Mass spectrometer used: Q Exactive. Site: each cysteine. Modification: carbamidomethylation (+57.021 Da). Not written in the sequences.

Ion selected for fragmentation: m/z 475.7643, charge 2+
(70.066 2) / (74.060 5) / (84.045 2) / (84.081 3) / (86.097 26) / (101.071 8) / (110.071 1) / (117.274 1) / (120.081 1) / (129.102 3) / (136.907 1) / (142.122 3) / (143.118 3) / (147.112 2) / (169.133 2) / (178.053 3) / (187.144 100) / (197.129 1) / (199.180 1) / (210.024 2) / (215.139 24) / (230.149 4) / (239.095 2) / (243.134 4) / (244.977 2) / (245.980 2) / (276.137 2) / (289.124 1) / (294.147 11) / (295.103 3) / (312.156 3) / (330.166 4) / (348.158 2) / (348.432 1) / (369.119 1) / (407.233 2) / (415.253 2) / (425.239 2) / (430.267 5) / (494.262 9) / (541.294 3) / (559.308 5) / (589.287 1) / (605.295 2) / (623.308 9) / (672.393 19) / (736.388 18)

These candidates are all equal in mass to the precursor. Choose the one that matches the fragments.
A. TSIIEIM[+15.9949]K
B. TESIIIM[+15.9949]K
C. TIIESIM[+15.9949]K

Best fit: C
Looking at matched b and y ions, we get 5 for A, 4 for B and 9 for C.

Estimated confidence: confident
Fragment matches:
74.060 a(1)+
84.045 imm(E-H2O)
84.081 imm(K-NH3)
86.097 imm(L/I)
129.102 y(1)-H2O+
147.112 y(1)+
187.144 a(2)+
197.129 b(2)-H2O+
215.139 b(2)+
230.149 y(2)-CH4SO+
243.134 int. IE
276.137 y(2)-H2O+
294.147 y(2)+
312.156 y(5)++
330.166 int. IES
348.158 int. SIM[+15.9949]
407.233 y(3)+
425.239 y(7)++
430.267 y(4)-CH4SO+
494.262 y(4)+
559.308 y(5)-CH4SO+
605.295 y(5)-H2O+
623.308 y(5)+
672.393 y(6)-CH4SO+
736.388 y(6)+